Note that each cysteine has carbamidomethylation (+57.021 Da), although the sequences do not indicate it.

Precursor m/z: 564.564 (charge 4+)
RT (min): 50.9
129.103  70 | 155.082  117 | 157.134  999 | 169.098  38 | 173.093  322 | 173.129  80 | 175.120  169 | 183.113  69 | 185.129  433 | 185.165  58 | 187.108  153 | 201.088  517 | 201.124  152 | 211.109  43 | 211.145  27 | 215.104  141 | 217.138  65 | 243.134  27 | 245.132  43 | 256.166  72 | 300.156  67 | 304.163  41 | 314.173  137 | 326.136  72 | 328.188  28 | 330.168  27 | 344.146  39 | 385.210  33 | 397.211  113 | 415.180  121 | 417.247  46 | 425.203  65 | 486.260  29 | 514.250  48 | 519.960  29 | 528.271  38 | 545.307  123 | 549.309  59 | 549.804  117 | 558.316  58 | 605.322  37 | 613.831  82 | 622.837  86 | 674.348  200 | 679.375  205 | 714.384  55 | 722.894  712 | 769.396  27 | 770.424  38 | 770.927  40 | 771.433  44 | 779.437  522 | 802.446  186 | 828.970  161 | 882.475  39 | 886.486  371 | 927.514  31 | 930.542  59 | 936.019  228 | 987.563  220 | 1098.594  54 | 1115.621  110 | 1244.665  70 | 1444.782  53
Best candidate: ALAEVDVISLEQGKKEQIER [secure, 99%]
Modified residues: none
Chemical formula: C97H167N27O34
Matched intensity: 89%
Bonds covered: 18 of 19
From protein: WD repeat-containing protein 46 (WDR46, O15213)
Position in protein: 520-539
Taxon: Homo sapiens
Neutral mass: 2254.227 Da
Marked peaks:
157.134 a2
722.894 y12++
779.437 y13++
201.088 AE internal
185.129 b2
886.486 y15++
173.093 AE-CO internal
936.019 y16++
987.563 y8
679.375 y11++
674.348 y5
802.446 y6
175.120 y1
828.970 y14++
187.108 VD-CO internal
201.124 IS internal
215.104 VD internal
314.173 LAE internal
545.307 y4
549.804 y9-NH3++
1115.621 y9
622.837 y10++
613.831 y10-H2O++
173.129 IS-CO internal
326.136 EVD-H2O internal
256.166 b3
1244.665 y10
183.113 IS-H2O internal
300.156 AEV internal
930.542 y7
549.309 y9-H2O++
558.316 y9++
714.384 y12-NH3++
1098.594 y9-NH3
1444.782 y12
417.247 y3
771.433 y13-NH3++ isotope
304.163 y2
770.927 y13-NH3++
344.146 EVD internal
770.424 y13-H2O++
385.210 b4
927.514 y16-NH3++
519.960 y13+++
328.188 DVI internal
243.134 LE internal
330.168 SLE internal

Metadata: The sample derives from Homo sapiens. The protease here was trypsin. Ions fragmented via HCD.